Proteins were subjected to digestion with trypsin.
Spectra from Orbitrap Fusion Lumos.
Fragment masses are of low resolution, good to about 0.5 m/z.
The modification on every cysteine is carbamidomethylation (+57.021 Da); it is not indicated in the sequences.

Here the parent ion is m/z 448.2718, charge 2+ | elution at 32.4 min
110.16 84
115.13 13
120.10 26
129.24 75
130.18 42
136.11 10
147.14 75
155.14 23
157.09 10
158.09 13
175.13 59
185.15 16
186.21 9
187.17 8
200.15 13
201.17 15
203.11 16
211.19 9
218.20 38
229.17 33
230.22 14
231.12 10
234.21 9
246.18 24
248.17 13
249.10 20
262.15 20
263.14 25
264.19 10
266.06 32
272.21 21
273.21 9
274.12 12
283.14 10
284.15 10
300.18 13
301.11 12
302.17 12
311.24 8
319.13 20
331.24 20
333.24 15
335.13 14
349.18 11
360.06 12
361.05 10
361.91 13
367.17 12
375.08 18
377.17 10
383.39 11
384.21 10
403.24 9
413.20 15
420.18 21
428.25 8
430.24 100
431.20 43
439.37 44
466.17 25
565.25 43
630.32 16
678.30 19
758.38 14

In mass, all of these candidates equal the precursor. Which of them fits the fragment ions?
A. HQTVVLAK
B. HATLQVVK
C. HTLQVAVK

Chosen: A (HQTVVLAK). Matching b and y ions: 13 for A, 4 for B and 5 for C.

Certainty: secure
Fragment matches:
  147.14 y1
  218.20 y2
  249.10 b2-NH3
  266.06 b2
  331.24 y3
  349.18 b3-H2O
  367.17 b3
  413.20 y4-NH3
  430.24 y4
  439.37 parent-H2O 2+
  466.17 b4
  565.25 b5
  630.32 y6
  678.30 b6
  758.38 y7